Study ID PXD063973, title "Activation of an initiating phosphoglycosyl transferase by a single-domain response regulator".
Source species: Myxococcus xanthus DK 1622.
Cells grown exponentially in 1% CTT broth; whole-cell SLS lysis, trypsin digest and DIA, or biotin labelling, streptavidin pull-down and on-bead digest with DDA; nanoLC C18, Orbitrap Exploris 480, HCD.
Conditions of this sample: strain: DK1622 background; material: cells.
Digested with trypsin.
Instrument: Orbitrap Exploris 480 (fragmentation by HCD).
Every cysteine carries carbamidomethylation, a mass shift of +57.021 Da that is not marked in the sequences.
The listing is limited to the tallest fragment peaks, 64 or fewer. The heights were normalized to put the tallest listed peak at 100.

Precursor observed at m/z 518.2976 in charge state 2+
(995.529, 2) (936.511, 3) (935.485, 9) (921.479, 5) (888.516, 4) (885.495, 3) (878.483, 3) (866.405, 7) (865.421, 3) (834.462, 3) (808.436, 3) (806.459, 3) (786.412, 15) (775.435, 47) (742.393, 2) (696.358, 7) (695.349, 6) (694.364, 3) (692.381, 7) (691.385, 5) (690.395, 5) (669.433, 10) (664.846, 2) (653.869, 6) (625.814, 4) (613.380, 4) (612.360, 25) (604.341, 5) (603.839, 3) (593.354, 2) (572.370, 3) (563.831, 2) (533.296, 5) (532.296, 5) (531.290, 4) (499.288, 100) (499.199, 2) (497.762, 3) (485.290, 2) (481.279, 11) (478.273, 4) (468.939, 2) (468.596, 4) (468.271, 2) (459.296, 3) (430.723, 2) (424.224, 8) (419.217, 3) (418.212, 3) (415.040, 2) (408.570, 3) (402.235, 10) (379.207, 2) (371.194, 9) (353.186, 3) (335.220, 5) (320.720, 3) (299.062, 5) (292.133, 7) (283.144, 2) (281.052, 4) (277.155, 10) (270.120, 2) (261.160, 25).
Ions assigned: 402.235 is y4, 499.288 is y5, 775.435 is y7, 888.516 is y8, 261.160 is b2, 424.224 is b3, 481.279 is y5-H2O, 277.155 is IY internal
Assignment: FIYLPPGTK [secure]
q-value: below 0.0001 | Source protein: Lipoprotein (MXAN_6225, Q1CZ17) | Organism: Myxococcus xanthus | Observed mass: 1034.581 Da | Residues whose order the peaks leave open: P6-K9